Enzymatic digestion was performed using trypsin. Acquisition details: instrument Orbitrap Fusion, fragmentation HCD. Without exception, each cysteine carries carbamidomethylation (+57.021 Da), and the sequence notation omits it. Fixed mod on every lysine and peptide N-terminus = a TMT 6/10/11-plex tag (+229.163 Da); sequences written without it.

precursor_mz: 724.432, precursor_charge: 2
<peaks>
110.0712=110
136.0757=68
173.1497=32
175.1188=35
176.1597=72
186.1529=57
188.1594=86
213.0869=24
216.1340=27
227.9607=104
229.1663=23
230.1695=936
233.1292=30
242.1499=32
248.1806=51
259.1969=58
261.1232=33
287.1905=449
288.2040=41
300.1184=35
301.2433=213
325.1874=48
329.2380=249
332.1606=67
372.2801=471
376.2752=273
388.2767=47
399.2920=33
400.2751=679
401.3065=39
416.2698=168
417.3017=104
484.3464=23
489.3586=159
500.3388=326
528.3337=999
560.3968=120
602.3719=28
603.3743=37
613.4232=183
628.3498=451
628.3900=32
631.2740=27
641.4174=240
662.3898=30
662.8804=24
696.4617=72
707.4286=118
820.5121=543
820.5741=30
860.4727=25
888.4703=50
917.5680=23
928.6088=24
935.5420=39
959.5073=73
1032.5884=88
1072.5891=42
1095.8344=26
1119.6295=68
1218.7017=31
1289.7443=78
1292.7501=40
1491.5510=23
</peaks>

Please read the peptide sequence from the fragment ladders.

Precursor m/z = 724.432, charge = 2+, neutral mass = 1446.849 Da.

The y ladder begins at 19.018 (water plus a proton) and is read from the C-terminus:
y1 376.2752: +357.2574 = K(+229.16)
y2 489.3586: +113.0834 = L/I
y3 560.3968: +71.0382 = A
y5 820.5121: +260.1153 = perhaps L/I + M(+15.99), or P + Y (order unknown)
y6 935.5420: +115.0299 = D
y7 1032.5884: +97.0464 = P
y8 1119.6295: +87.0411 = S
Gap between the last y ion and the whole peptide (MH+): 328.23 = V with the terminal +229.16

The b series goes from the N-terminus, and its starting value is a proton (1.007):
b1 329.2380: +328.2307 = V with the terminal +229.16
b2 416.2698: +87.0318 = S
b4 628.3498: +212.0800 = perhaps D + P (order unknown)
b6 888.4703: +260.1205 = perhaps L/I + M(+15.99), or P + Y (order unknown)
b7 959.5073: +71.0370 = A
b8 1072.5891: +113.0818 = L/I
Last b -> MH+ - H2O (whole peptide): 357.26 = K(+229.16)

The steps fix VSPD<gap 260.1205>ALK, where a mass stands for residues that they leave open. Read L as L or I.

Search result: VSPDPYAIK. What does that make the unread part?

The gap of 260.1205 is PY, calculated 260.116.
Whole peptide: calculated 1446.849 Da, measured 1446.849.

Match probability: 99%
Ions assigned:
  136.0757 imm Y
  230.1695 cleaved tag
  300.1184 int(SPD)
  301.2433 a1
  329.2380 b1
  332.1606 int(PYA)
  376.2752 y1
  388.2767 a2
  416.2698 b2
  489.3586 y2
  560.3968 y3
  628.3498 b4
  820.5121 y5
  860.4727 a6
  888.4703 b6
  935.5420 y6
  959.5073 b7
  1032.5884 y7
  1072.5891 b8
  1119.6295 y8